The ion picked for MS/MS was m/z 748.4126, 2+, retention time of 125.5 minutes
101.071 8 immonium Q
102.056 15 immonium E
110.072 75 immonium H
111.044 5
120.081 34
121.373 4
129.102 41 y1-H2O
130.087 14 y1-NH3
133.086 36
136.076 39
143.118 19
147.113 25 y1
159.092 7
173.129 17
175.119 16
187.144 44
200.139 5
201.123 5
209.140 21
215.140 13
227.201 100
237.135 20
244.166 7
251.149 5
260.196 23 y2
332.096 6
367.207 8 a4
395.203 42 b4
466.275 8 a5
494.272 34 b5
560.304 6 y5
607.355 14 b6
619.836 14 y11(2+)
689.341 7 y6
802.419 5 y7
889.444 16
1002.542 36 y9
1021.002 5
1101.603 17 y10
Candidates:
#1 SGIHVLSIEQGDLK	firm, 99%
Modifications: none

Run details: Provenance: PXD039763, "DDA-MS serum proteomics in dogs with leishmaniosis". The sample was obtained from Canis lupus familiaris. Sample conditions: material: serum; extract: SCX elution 100 mM NH4HCO3. Digestion: trypsin. Acquisition was done on Q Exactive.